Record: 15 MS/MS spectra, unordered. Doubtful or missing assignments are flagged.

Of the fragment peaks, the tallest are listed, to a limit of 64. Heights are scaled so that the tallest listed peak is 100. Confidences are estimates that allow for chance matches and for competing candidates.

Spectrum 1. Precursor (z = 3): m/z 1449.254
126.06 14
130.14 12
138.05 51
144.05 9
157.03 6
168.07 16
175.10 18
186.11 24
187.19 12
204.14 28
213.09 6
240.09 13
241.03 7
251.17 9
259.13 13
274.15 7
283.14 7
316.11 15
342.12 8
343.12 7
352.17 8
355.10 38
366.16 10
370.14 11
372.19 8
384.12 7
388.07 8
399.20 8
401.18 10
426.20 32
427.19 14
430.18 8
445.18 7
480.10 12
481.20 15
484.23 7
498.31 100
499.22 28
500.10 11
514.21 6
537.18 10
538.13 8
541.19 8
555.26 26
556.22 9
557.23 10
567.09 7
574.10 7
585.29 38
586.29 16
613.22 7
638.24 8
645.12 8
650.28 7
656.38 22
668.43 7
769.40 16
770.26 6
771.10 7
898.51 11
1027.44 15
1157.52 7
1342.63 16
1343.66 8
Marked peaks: no assignments
Suggested sequence: not identified
Measured neutral mass: 4344.740 Da

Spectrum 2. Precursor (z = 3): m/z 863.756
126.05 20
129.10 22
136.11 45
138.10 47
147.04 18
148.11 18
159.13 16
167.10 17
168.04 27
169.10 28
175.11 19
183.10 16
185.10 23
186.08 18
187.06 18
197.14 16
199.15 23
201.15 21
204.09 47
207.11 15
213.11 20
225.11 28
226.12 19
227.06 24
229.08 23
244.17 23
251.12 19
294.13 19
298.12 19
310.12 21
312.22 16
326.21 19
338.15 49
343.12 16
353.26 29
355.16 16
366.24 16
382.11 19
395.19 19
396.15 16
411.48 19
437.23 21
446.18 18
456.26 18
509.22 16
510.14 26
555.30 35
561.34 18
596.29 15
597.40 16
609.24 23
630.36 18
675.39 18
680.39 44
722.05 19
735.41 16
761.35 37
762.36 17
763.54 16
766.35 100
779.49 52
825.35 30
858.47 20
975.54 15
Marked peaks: y1 +K = 147.04 | y2 +M(+15.99) = 294.13 | y4 +SE = 510.14 | y5 +V = 609.24 | y7 +SE = 825.35 | b2 +SH = 225.11 | b3 +L = 338.15 | b4 +V = 437.23 | b6 +NE = 680.39 | b7 +V = 779.49 | b9 +PV = 975.54 | y1-H2O = 129.10 | b2-H2O = 207.11 | b8-H2O = 858.47 | a2 = 197.14 | a3 = 310.12
Suggested sequence: SHLVNEVPVLAS(+79.97)PDLLSEVSEM(+15.99)K
Confidence in the match: strong
Close rivals: SHLVNEVPVLASPDLLS(+79.97)EVSEM(+15.99)K (very weak)
Chemical formula: C109H182N27O41PS
Calculated mass: 2588.2445 Da
Taxon: Mus musculus
Measured neutral mass: 2588.246 Da

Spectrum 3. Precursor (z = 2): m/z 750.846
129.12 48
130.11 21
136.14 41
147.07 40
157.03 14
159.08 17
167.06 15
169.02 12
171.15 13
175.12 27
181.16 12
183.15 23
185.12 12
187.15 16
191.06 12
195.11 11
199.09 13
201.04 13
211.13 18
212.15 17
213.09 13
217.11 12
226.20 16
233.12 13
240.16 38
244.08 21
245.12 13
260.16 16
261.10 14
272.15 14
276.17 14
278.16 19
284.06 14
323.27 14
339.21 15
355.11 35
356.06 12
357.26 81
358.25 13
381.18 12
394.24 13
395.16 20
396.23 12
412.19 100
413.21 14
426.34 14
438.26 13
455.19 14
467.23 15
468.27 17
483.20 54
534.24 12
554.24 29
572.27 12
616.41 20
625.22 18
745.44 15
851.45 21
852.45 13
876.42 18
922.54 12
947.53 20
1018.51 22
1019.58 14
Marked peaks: y1 +K = 147.07 | y2 +L = 260.16 | y3 +P = 357.26 | y5 +MQ = 616.41 | y6 +E = 745.44 | y7 +M = 876.42 | y8 +A = 947.53 | y9 +A = 1018.51 | b2 +(-17.03)-QQ = 240.16 | b3 +D = 355.11 | b4 +G = 412.19 | b5 +A = 483.20 | b6 +A = 554.24 | b7 +A = 625.22 | y1-H2O = 129.12 | y3-H2O = 339.21 | y4-NH3 = 468.27 | b4-H2O = 394.24 | b4-NH3 = 395.16 | a5 = 455.19 | b3 iso1 = 356.06 | y3 iso1 = 358.25 | b4 iso1 = 413.21 | y9 iso1 = 1019.58
Suggested sequence: (-17.03)-QQDGAAAMEMQPLK
Confidence in the match: very strong
Chemical formula: C62H101N17O22S2
Calculated mass: 1499.6749 Da
Taxon: Mus musculus
Measured neutral mass: 1499.677 Da

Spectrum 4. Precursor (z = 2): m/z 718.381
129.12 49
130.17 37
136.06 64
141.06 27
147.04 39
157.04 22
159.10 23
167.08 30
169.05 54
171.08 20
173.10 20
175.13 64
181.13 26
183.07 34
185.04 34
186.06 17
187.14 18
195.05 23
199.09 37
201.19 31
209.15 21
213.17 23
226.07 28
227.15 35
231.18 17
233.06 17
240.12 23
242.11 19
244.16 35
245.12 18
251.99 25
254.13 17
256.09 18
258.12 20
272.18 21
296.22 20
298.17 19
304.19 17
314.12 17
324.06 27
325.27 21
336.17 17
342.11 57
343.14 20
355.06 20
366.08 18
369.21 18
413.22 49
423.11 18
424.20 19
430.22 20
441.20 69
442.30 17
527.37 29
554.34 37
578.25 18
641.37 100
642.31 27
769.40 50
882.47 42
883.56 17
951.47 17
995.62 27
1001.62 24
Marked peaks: y1 +R = 175.13 | y4 +PSA = 430.22 | y6 +PN = 641.37 | y7 +Q = 769.40 | y8 +L = 882.47 | y9 +L = 995.62 | b2 +(-17.03)-QT = 213.17 | b3 +E = 342.11 | b4 +V = 441.20 | b5 +L = 554.34 | y1-H2O = 157.04 | b2-H2O = 195.05 | b3-H2O = 324.06 | b4-H2O = 423.11 | b4-NH3 = 424.20 | a2 = 185.04 | a3 = 314.12 | a4 or y4-NH3 = 413.22 | b4 iso1 = 442.30 | y6 iso1 = 642.31 | y8 iso1 = 883.56
Suggested sequence: (-17.03)-QTEVLLQPNPSAR
Confidence in the match: very strong
Chemical formula: C62H102N18O21
Calculated mass: 1434.7467 Da
Taxon: Mus musculus
Measured neutral mass: 1434.747 Da

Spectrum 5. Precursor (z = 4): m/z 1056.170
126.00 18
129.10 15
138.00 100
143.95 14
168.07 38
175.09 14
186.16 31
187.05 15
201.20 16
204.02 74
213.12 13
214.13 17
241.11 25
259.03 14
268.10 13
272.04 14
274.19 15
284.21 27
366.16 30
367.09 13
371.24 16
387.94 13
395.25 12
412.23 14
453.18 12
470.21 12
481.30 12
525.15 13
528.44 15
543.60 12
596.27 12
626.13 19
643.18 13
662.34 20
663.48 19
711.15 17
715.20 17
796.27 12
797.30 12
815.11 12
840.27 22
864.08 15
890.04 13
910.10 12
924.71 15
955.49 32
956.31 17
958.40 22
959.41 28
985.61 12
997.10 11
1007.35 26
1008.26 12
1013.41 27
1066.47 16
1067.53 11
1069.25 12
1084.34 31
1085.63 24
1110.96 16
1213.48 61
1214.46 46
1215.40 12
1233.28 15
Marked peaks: no assignments
Suggested sequence: unassigned
Measured neutral mass: 4220.651 Da

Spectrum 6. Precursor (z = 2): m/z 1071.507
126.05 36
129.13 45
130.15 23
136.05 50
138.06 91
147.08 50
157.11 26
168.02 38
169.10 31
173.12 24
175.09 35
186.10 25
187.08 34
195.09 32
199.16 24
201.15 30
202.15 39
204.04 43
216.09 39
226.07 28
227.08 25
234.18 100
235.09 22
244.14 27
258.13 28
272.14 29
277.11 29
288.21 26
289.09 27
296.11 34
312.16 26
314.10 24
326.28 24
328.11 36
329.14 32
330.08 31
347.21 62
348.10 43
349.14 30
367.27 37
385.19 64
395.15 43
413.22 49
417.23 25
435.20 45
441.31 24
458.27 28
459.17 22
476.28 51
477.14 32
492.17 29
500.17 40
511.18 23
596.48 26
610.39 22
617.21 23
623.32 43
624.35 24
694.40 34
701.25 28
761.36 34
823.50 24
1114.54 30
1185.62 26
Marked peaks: y1 +K = 147.08 | y2 +S = 234.18 | y3 +I = 347.21 | y4 +E = 476.28 | y5 +F = 623.32 | y6 +A = 694.40 | y7 +E = 823.50 | y9 +YQ = 1114.54 | y10 +A = 1185.62 | b3 +(-17.03)-QTT = 314.10 | b4 +V = 413.22 | b5 +S = 500.17 | b7 +NS = 701.25 | y1-H2O = 129.13 | y4-H2O = 458.27 | b2-H2O = 195.09 | b3-H2O = 296.11 | b4-H2O = 395.15 | a4 = 385.19 | imm Y = 136.05
Suggested sequence: (-17.03)-QTTVSNSQQAYQEAFEISK
Confidence in the match: very strong
Chemical formula: C92H140N24O35
Calculated mass: 2140.9913 Da
Taxon: Mus musculus
Measured neutral mass: 2140.999 Da

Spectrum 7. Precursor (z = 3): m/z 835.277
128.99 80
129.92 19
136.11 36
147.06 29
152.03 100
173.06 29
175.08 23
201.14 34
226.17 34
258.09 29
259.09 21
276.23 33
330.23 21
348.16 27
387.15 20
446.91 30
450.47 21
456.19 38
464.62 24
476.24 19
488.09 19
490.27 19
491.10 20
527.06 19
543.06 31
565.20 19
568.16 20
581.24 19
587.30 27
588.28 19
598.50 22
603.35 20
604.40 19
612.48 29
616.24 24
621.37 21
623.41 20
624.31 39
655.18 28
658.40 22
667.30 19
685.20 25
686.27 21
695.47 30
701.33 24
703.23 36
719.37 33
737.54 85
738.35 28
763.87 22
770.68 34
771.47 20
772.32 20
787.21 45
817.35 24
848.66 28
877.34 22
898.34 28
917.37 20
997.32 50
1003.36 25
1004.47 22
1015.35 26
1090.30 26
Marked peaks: no assignments
Suggested sequence: not identified
Measured neutral mass: 2502.809 Da

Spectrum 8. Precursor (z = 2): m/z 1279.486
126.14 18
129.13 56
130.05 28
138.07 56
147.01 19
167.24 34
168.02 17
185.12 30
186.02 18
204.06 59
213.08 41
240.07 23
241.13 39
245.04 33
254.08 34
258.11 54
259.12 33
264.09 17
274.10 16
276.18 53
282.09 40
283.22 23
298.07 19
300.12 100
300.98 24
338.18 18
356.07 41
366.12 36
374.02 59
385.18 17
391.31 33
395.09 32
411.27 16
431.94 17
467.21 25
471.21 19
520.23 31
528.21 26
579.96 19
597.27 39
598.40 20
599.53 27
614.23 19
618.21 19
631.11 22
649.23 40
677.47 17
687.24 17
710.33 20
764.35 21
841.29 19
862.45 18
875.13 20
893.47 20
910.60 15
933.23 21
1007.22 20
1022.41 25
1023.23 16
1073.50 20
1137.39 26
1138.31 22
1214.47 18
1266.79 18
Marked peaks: y1 +K = 147.01 | y2 +E = 276.18 | y3 +D = 391.31 | y4 +E = 520.23 | y5 +E = 649.23 | y6 +D = 764.35 | y7 +E = 893.47 | y8 +E = 1022.41 | y9 +D = 1137.39 | y1-H2O = 129.13 | y2-H2O = 258.11 | b3-H2O = 241.13 | b8-H3PO4 = 710.33 | y8 iso1 = 1023.23 | y9 iso1 = 1138.31
Suggested sequence: NGSLDS(+79.97)PGK(+42.01)QDAEDEEDEEDEK
Confidence in the match: strong
Close rivals: NGS(+79.97)LDSPGK(+42.01)QDAEDEEDEEDEK (very weak)
Chemical formula: C97H149N26O53P
Calculated mass: 2556.9501 Da
Taxon: Mus musculus
Measured neutral mass: 2556.957 Da

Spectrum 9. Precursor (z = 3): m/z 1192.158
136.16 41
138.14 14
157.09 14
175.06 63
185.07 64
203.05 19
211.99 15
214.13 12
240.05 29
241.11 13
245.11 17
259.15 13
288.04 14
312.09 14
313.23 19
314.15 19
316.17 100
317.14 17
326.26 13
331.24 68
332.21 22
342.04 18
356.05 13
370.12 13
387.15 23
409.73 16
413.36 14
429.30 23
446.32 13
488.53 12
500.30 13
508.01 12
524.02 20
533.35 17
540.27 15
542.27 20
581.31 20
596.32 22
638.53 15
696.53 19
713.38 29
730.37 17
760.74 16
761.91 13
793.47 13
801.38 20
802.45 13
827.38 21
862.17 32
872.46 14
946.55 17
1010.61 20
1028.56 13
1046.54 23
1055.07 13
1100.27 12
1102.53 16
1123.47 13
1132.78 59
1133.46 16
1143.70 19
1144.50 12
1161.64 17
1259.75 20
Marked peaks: no assignments
Suggested sequence: not identified
Measured neutral mass: 3573.452 Da

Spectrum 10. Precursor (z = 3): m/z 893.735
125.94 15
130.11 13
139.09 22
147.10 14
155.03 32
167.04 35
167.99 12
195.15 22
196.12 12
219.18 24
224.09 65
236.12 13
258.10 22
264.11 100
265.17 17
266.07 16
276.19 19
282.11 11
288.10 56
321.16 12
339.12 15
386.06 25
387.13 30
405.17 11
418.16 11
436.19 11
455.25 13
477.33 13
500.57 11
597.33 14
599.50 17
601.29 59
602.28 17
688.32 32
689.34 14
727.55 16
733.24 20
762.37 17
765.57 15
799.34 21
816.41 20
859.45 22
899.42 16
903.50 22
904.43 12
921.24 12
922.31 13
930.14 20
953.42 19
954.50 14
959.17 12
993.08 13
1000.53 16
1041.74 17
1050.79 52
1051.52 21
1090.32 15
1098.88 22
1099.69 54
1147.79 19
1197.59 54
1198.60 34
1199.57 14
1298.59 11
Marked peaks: y1 +K = 147.10 | y2 +E = 276.19 | y3 +E = 405.17 | y5 +PV = 601.29 | y6 +S = 688.32 | y7 +Q = 816.41 | y8 +H = 953.42 | y8++ = 477.33 | y10 +PF = 1197.59 | y10++ = 599.50 | y11 +T = 1298.59 | y17++ = 930.14 | y20++ +PSG = 1050.79 | y22++ +PP = 1147.79 | y22+++ = 765.57 | b2 +M(+15.99)A = 219.18 | b3 +S(+79.97) = 386.06 | y1-NH3 = 130.11 | y2-H2O = 258.10 | y3-H2O = 387.13 | y7-NH3 = 799.34 | y19-H2O++ = 993.08 | b3-H3PO4 = 288.10 | y5 iso1 = 602.28 | y6 iso1 = 689.34 | y8 iso1 = 954.50 | y10 iso1 = 1198.60
Suggested sequence: M(+15.99)AS(+79.97)PPPSGPPSAAHTPFHQSPVEEK
Confidence in the match: strong
Chemical formula: C114H172N31O40PS
Calculated mass: 2678.1836 Da
Taxon: Mus musculus
Measured neutral mass: 2678.183 Da

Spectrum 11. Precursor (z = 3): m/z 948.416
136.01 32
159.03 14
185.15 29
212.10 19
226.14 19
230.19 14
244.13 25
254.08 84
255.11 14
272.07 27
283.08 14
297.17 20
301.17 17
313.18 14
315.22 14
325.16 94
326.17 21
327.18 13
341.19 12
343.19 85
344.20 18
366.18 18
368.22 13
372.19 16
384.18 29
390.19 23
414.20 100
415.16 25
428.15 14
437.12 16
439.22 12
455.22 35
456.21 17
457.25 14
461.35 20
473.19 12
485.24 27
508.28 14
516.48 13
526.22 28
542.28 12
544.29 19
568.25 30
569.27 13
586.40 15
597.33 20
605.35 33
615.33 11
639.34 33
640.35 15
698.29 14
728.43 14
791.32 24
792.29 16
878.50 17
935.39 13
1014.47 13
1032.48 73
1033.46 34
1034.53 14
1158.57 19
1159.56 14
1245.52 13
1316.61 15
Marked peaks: no assignments
Suggested sequence: unassigned
Measured neutral mass: 2842.226 Da

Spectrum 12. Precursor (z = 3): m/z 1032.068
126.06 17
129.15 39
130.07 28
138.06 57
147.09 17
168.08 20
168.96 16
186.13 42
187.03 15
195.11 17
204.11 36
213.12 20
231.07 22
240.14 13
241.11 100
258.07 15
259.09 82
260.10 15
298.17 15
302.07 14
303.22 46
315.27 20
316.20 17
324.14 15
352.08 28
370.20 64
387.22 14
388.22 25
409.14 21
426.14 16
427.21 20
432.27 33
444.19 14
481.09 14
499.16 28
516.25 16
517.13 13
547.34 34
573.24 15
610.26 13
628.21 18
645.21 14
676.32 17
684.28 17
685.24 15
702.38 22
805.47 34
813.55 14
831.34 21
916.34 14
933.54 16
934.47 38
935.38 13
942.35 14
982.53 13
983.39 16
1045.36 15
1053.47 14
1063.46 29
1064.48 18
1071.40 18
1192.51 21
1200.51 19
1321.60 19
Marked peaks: y1 +K = 147.09 | y3 +GV = 303.22 | y4 +E = 432.27 | y5 +D = 547.34 | y6 +E = 676.32 | y7 +E = 805.47 | y8 +E = 934.47 | y9 +E = 1063.46 | y10 +E = 1192.51 | y11 +E = 1321.60 | b2 +(-18.01)-EE = 241.11 | b3 +E = 370.20 | b4 +E = 499.16 | b5 +E = 628.21 | b8 +GEK = 942.35 | b9 +E = 1071.40 | b10 +E = 1200.51 | y1-H2O = 129.15 | b3-H2O = 352.08 | b4-H2O = 481.09 | b5-H2O = 610.26 | b9-H2O = 1053.47 | a2 = 213.12 | y8 iso1 = 935.38 | y9 iso1 = 1064.48
Suggested sequence: (-18.01)-EEEEEGEKEEEEEGQEEEEEEDEGVK as its M+1 isotope
Confidence in the match: very strong
Chemical formula: C122H181N29O65
Calculated mass: 3092.1749 Da
Taxon: Mus musculus
Measured neutral mass: 3093.182 Da (M+1 peak)

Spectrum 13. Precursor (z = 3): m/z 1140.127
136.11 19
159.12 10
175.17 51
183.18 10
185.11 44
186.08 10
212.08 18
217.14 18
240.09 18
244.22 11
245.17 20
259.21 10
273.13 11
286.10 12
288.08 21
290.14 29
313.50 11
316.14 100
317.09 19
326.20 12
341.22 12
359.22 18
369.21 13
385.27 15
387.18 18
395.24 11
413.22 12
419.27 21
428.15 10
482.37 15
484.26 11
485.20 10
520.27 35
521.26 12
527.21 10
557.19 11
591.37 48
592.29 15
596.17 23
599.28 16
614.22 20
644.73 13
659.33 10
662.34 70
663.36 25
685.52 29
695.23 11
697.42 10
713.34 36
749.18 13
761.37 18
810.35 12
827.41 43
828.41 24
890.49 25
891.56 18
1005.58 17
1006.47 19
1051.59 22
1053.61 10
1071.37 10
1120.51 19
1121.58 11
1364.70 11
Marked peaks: no assignments
Suggested sequence: no confident match
Measured neutral mass: 3417.359 Da

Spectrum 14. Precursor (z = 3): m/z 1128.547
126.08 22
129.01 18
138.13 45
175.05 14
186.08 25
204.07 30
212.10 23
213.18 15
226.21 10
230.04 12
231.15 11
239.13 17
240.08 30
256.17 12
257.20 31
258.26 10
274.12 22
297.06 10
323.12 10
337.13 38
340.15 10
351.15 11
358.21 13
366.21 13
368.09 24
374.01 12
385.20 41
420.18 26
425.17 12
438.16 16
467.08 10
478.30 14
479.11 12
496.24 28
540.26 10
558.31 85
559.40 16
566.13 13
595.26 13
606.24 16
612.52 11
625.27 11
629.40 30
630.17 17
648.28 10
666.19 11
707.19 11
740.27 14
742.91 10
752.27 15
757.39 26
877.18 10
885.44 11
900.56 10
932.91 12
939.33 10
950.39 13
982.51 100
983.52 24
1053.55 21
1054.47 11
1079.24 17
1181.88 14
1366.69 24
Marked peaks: y1 +R = 175.05 | y5 = 558.31 | y6 +A = 629.40 | y7 +Q = 757.39 | y8 +Q = 885.44 | y9 +P = 982.51 | y10 +A = 1053.55 | y13 +GQQ = 1366.69 | b3 +(-17.03)-QPQ = 337.13 | b4 +T = 438.16 | b5 +Q = 566.13 | b8 +QQQ = 950.39 | y5-H2O = 540.26 | b4-H2O = 420.18 | y5 iso1 = 559.40 | y9 iso1 = 983.52 | y10 iso1 = 1054.47
Suggested sequence: (-17.03)-QPQTQQQQQQQQQQQGLGQQAPQQAPSQAR as its M+1 isotope
Confidence in the match: very strong
Chemical formula: C137H220N50O51
Calculated mass: 3381.6159 Da
Taxon: Mus musculus
Measured neutral mass: 3382.619 Da (M+1 peak)

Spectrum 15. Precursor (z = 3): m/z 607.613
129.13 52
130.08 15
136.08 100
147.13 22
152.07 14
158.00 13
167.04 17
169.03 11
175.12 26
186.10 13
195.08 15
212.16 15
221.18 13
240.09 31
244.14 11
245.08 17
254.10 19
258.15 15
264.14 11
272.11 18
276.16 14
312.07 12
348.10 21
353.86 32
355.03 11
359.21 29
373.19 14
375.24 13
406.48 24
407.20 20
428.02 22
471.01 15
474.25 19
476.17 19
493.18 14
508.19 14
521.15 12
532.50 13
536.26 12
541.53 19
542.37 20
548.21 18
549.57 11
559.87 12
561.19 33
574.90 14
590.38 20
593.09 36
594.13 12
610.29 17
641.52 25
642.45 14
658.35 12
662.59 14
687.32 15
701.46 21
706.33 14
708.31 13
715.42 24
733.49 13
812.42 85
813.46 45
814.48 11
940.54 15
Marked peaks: y1 +R = 175.12 | y3 +AI = 359.21 | y4 +D = 474.25 | y6 +AL = 658.35 | y7 +G = 715.42 | y8 +P = 812.42 | y8++ = 407.20 | y9 +K = 940.54 | y9++ = 471.01 | y11++ +PM(+15.99) = 593.09 | y12++ +P = 641.52 | b2 +EQ = 258.15 | b3 +D = 373.19 | y14-H3PO4++ = 733.49 | b2-H2O = 240.09 | precursor-H3PO4+++ = 574.90 | y8 iso1 = 813.46
Suggested sequence: EQDS(+79.97)PPM(+15.99)KPGALDAIR
Confidence in the match: very strong
Chemical formula: C73H122N21O29PS
Calculated mass: 1819.8176 Da
Taxon: Mus musculus
Measured neutral mass: 1819.817 Da

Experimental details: Sample organism: Mus musculus. The mass spectrometer used for acquisition was Orbitrap Fusion Lumos. Fragment tolerance: 0.5 m/z.